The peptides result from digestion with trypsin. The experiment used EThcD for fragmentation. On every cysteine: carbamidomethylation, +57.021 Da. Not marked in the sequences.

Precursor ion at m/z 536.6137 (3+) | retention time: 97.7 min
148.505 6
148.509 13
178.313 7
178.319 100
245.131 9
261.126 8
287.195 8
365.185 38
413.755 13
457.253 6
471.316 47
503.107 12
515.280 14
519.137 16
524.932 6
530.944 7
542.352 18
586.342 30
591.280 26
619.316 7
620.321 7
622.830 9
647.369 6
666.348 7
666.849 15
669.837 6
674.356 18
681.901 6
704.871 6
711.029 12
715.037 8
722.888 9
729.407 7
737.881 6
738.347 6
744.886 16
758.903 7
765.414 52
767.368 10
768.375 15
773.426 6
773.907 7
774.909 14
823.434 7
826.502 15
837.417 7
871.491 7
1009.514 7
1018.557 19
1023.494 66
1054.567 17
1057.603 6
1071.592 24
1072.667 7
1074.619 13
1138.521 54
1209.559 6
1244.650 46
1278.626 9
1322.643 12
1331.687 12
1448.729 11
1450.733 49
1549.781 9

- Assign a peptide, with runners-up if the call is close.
  M[Oxidation]LSEPFVWDALKR, high

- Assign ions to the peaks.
  261.126 -> b2, 287.195 -> z2, 365.185 -> c3, 471.316 -> z4, 515.280 -> precursor-64^3, 586.342 -> z5, 591.280 -> c5, 622.830 -> z10^2, 666.348 -> z11^2, 674.356 -> y11^2, 722.888 -> z12^2, 738.347 -> c6, 773.426 -> z6+1, 837.417 -> c7, 871.491 -> z7, 1018.557 -> z8, 1023.494 -> c8, 1138.521 -> c9, 1209.559 -> c10, 1244.650 -> z10, 1322.643 -> c11, 1331.687 -> z11, 1450.733 -> c12

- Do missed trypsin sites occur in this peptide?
  1: after K12.

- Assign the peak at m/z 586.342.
  The annotation at m/z 586.342 is z5, which stands for the last 5 residues (DALKR), charge 1+.

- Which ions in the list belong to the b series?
  b2.